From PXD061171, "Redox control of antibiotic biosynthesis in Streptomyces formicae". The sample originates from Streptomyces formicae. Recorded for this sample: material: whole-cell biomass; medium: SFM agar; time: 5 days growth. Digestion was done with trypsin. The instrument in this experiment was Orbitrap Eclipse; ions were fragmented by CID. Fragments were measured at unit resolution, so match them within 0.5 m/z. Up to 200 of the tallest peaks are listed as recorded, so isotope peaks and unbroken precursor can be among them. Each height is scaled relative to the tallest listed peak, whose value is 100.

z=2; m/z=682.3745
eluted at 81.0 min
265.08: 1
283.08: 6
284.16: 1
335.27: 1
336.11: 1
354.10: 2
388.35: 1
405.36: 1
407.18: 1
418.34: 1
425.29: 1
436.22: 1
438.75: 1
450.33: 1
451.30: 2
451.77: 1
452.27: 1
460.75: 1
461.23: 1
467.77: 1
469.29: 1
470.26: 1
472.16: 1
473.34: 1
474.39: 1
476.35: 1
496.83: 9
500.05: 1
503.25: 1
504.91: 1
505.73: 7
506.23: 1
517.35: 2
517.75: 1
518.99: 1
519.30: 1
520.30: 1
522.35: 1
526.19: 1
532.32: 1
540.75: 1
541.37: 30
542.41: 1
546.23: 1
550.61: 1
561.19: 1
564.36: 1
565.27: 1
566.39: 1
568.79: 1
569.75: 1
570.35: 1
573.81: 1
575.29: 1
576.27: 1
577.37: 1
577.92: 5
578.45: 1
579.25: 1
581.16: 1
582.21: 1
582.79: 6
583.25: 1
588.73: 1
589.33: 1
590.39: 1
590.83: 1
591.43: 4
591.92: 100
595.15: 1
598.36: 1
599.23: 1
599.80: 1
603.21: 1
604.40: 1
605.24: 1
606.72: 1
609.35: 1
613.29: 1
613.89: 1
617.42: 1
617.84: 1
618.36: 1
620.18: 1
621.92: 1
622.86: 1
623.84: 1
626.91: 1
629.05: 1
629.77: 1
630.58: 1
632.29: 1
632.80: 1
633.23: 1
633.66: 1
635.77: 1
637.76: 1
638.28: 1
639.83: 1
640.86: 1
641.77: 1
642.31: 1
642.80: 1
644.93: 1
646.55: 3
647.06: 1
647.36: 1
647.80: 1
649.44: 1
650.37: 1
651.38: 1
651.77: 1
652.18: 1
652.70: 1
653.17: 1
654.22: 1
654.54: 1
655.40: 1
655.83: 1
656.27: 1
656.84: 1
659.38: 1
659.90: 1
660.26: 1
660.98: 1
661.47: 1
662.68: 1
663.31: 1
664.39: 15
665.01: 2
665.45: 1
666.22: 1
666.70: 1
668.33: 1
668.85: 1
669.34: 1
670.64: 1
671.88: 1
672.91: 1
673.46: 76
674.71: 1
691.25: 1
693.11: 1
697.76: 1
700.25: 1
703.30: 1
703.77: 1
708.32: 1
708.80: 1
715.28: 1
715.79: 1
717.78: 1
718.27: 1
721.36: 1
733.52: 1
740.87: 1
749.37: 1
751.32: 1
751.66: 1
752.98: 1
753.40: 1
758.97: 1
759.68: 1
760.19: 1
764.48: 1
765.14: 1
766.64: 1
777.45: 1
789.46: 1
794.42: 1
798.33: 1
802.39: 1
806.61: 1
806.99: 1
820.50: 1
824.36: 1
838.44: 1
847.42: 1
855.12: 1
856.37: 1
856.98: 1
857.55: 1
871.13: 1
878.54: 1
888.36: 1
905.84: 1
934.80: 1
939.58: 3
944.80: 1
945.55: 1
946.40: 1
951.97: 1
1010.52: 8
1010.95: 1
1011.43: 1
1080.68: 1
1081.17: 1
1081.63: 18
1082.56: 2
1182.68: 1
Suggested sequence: (+304.21)-IVFSSTAATY
Match confidence: 0.80
Other contenders: (+304.21)-LVFSSTAATY (prob. 0.15)
Peak annotations, assuming the first: y2 (283.08); b3 (664.39); b6 (939.58); b7 (1010.52); b8 (1081.63); b3-H2O (646.55); precursor-H2O++ (673.46); b8 M+1 (1082.56)